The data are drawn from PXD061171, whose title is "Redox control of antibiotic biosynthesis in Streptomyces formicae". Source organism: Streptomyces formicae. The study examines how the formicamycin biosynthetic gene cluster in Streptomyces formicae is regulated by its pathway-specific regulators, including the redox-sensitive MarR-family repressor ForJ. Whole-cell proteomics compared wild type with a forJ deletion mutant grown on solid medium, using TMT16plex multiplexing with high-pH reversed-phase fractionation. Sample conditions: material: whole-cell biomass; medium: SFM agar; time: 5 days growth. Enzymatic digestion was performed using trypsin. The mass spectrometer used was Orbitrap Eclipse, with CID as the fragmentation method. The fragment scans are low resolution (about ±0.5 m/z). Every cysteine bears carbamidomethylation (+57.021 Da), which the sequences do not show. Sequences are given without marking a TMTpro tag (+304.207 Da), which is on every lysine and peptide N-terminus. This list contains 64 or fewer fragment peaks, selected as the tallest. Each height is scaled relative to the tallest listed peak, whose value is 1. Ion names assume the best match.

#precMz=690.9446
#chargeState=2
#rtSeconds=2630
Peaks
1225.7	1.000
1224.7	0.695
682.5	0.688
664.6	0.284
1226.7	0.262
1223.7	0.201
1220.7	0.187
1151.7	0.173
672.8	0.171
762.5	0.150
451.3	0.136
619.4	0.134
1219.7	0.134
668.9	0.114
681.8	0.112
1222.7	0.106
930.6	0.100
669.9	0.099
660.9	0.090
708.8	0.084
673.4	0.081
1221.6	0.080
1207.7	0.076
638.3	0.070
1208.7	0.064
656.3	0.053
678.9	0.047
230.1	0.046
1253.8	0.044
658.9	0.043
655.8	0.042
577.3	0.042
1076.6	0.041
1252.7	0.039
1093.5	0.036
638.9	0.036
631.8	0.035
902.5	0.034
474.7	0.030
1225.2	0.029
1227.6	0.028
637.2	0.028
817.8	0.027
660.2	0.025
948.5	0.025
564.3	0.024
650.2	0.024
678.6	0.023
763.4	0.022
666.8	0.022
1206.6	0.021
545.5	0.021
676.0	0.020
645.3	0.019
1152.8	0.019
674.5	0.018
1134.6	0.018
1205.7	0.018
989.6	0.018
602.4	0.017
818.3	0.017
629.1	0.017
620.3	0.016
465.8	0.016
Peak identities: {"y1": 451.3, "y2": 564.3, "b3-NH3": 602.4, "b3": 619.4, "b3 13C": 620.3, "precursor-H2O(2+)": 681.8, "y4": 762.5, "y4 13C": 763.4, "a6": 902.5, "b6": 930.6}
Rank 1: SARPTIK, 0.55 or SARPTLK, 0.35
The I/L forms fit the peaks equally well.